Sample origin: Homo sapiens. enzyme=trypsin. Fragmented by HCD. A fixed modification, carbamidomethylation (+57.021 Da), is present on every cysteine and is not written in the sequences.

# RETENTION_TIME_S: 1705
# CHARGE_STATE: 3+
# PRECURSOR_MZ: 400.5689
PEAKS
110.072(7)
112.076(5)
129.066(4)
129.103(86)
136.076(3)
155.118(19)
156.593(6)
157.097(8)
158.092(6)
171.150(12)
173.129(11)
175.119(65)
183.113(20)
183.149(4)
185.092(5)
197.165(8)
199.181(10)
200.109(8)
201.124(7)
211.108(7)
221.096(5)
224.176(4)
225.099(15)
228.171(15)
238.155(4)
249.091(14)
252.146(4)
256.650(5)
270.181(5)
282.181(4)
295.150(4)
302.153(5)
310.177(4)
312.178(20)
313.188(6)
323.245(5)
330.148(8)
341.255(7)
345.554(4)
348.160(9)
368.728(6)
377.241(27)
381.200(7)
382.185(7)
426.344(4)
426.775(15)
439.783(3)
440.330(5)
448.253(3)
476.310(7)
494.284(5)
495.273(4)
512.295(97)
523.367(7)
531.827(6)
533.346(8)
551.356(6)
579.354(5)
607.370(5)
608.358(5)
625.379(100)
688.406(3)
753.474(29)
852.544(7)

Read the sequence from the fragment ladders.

The precursor at m/z 400.5689 with charge 3+ has a neutral mass of 1198.685 Da.

y series | from C-terminus | start H2O + H+ (19.018):
y1 175.119: +156.101 = R
y2 312.178: +137.059 = H
y4 512.295: +200.117 = possibly L/I + S, or T + V (order not shown)
y5 625.379: +113.084 = L/I
y6 753.474: +128.095 = K
y7 852.544: +99.070 = V
From: last y ion; to: whole peptide (MH+); difference: 347.15 = a gap that this step does not resolve

From a start of one proton (1.007), the b ions read from the N-terminal end:
b2 249.091: +248.084 = possibly M(+15.99) + T (order not shown)
b3 348.160: +99.069 = V
b 688.406: +340.246 = a gap that this step does not resolve

Combined: <gap 248.084>VVKL<gap 200.117>HR. These steps give only the mass of each gap. Read L as L or I.

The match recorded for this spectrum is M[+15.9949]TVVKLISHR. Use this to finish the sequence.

248.084: M[+15.9949]T, 248.083 by calculation
200.117: IS, 200.116 by calculation
The whole peptide comes to 1198.686 Da, against 1198.685 measured.

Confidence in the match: very high, 99%
Ion assignments: imm(H) at 110.072, y2++ at 156.593, y1-NH3 at 158.092, internal TV-CO at 173.129, y1 at 175.119, internal TV-H2O at 183.113, b2-CH4SO at 185.092, y3++ at 200.109, internal TV at 201.124, a2 at 221.096, internal SH at 225.099, internal VK at 228.171, b2 at 249.091, y4++ at 256.650, y2-NH3 at 295.150, y2 at 312.178, b3-H2O at 330.148, internal VKL at 341.255, b3 at 348.160, y6-NH3++ at 368.728, y6++ at 377.241, y3-H2O at 381.200, y3-NH3 at 382.185, y7++ at 426.775, y8++ at 476.310, y4-H2O at 494.284, y4-NH3 at 495.273, y4 at 512.295, y5-H2O at 607.370, y5-NH3 at 608.358, y5 at 625.379, b6 at 688.406, y6 at 753.474, y7 at 852.544